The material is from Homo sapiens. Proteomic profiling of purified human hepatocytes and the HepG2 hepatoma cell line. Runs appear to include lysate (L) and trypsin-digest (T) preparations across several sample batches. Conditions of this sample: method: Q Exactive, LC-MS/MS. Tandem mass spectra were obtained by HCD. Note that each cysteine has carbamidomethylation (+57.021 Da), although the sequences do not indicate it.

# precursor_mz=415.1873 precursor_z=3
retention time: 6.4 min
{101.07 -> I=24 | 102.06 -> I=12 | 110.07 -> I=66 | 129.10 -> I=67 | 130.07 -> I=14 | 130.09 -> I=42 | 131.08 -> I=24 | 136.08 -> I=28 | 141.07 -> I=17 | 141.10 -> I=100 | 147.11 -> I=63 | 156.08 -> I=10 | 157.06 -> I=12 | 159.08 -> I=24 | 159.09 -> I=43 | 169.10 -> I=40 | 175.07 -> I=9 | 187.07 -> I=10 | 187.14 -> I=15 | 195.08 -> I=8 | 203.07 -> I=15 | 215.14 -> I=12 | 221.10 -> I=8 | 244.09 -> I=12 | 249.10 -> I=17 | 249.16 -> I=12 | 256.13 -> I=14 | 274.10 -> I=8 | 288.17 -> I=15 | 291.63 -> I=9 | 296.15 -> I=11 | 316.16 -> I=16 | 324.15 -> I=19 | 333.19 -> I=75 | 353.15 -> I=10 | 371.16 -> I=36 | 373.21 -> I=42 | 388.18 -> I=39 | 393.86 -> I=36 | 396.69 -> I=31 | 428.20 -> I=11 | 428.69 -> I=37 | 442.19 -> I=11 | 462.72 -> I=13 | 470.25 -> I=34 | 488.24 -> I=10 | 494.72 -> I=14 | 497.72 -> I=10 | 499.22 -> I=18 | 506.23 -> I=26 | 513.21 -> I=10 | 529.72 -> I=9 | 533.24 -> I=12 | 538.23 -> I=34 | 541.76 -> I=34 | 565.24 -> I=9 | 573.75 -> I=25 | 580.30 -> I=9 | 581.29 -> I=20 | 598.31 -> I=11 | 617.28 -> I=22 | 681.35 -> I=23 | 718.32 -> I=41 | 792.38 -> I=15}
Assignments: y1 (147.11) | y2 (333.19) | y3 (470.25) | y4 (598.31) | y7²⁺ (494.72) | y8²⁺ (538.23) | y9²⁺ (573.75) | b2 (169.10) | b3 (256.13) | b4 (371.16) | b5 (499.22) | y1-H2O (129.10) | y1-NH3 (130.09) | y2-NH3 (316.16) | y4-H2O (580.30) | y4-NH3 (581.29) | y5-CH4SO (681.35) | y6-NH3²⁺ (428.69) | y7-CH4SO²⁺ (462.72) | y8-CH4SO²⁺ (506.23) | y8-NH3²⁺ (529.72) | y9-CH4SO²⁺ (541.76) | y9-NH3²⁺ (565.24) | b4-H2O (353.15) | a2 (141.10) | parent-CH4SO³⁺ (393.86) | internal-AS-CO (131.08) | internal-AS-H2O (141.07) | internal-AS (159.08) | internal-SD-CO (175.07) | internal-SD (203.07) | internal-DQ (244.09) | internal-ASD (274.10) | internal-HW-CO (296.15) | internal-HW (324.15) | immonium Q (101.07) | immonium H (110.07) | immonium W (159.09)
Rank 1: PASDQM[Oxidation]QHWK
Confidence in the match: 0.99
Could also be: n/a
Modified residues: oxidation on M6; Elemental formula: C53H78N16O17S; Intensity explained: 71%; Cleavages seen: 9 of 9; Source protein: Catalase (CAT, P04040); Position in protein: 7-16; Taxon: Homo sapiens; Observed mass: 1242.540 Da